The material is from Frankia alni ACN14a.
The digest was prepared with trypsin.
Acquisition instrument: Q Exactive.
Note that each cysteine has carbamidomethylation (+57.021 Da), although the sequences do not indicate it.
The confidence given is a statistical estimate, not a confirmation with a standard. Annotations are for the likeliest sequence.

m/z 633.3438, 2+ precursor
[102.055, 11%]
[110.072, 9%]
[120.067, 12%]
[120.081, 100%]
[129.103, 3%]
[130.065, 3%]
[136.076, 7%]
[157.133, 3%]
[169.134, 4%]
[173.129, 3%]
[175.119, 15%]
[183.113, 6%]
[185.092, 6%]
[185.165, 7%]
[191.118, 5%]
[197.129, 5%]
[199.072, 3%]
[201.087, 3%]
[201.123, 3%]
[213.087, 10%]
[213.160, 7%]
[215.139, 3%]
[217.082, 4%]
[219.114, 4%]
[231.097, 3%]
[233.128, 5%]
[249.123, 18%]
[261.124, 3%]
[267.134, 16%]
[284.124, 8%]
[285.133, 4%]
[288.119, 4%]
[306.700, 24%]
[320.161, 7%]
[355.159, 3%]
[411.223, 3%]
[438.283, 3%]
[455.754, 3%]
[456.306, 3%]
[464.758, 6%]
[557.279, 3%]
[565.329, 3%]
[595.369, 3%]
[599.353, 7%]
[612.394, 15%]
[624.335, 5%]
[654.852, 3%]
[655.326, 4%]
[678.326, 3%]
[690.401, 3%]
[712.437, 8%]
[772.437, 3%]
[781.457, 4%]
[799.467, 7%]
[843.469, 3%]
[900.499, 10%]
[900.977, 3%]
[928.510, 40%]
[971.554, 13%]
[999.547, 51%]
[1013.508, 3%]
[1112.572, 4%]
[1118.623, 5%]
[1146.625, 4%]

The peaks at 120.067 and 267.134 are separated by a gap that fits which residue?
The distance between the peaks is 147.067, which fits the residue mass of phenylalanine (F), 147.068.

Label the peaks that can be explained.
102.055 -> y1-18 | 120.067 -> y1 | 120.081 -> imm(F) | 173.129 -> int(LS-28) | 183.113 -> int(LS-18) | 185.165 -> a2 | 191.118 -> int(AF-28) | 199.072 -> int(SE-18) | 201.087 -> int(EA) | 201.123 -> int(LS) | 213.087 -> int(TE-18) | 213.160 -> b2 | 217.082 -> int(SE) | 219.114 -> int(AF) | 231.097 -> int(TE) | 249.123 -> y2-18 | 267.134 -> y2 | 288.119 -> int(SEA) | 320.161 -> y3-18 | 455.754 -> b8-18^2+ | 464.758 -> b8^2+ | 599.353 -> b5 | 624.335 -> p-18^2+ | 712.437 -> b6 | 781.457 -> b7-18 | 799.467 -> b7 | 928.510 -> b8 | 971.554 -> a9 | 999.547 -> b9 | 1118.623 -> a10 | 1146.625 -> b10

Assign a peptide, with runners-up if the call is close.
VLRTELSEAFT [fairly confident, 90%]

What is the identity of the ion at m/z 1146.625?
m/z: 1146.625 | Ion: b10 | Description: the first 10 residues (VLRTELSEAF), charge 1+

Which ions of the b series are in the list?
b2, b5, b6, b7, b8, b9 and b10.